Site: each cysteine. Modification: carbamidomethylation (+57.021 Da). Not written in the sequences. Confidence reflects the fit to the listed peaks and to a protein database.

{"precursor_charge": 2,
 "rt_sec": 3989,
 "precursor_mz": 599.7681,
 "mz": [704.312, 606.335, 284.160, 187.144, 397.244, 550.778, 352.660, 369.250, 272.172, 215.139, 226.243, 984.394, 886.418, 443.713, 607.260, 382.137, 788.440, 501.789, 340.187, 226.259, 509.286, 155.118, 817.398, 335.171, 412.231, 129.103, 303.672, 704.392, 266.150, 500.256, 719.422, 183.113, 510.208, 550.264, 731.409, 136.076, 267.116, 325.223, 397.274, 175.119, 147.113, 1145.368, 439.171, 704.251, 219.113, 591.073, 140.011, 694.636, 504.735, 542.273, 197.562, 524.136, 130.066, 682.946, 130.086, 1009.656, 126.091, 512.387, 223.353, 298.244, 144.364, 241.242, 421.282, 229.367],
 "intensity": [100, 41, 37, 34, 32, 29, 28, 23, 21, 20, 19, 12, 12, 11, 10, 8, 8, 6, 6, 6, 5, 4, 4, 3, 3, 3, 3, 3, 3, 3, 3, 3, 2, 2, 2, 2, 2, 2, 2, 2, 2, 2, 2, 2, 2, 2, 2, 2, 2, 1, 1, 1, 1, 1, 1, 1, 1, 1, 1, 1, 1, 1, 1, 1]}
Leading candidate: TLS[Phospho]LPPAS[Phospho]PR (almost certain)
PTMs: phosphorylation on S3 and phosphorylation on S8 | Formula: C46H81N13O20P2 | Intensity explained: 77% | Backbone bonds with an ion: 8 of 9 | Measured neutral mass: 1197.522 Da | Order not shown by the fragments: T1-L2
Fragment annotation: y1 at 175.119, a2 at 187.144, b2 at 215.139, int PPA at 266.150, y2 at 272.172, b3-H3PO4 at 284.160, y6-H3PO4++ at 303.672, y6++ at 352.660, b3 at 382.137, b4-H3PO4 at 397.244, y4-H3PO4 at 412.231, y3 at 439.171, y8-H3PO4++ at 443.713, y9-H3PO4++ at 500.256, y5-H3PO4 at 509.286, y4 at 510.208, precursor-H3PO4++ at 550.778, y6-H3PO4 at 606.335, y5 at 607.260, y6 at 704.312, y7-H3PO4 at 719.422, y7 at 817.398, y8-H3PO4 at 886.418, y8 at 984.394

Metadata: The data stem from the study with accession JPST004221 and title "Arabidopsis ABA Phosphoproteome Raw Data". Sample origin: Arabidopsis thaliana. Sample conditions: strain: Col-0; genotype: wild type; material: root; treatment: abscisic acid (ABA); dose: 50 µM; time: 0 min; extract: phosphopeptide enrichment (HAMMOC). The digestion used trypsin. Instrument used: Q Exactive. Fragmentation used: HCD.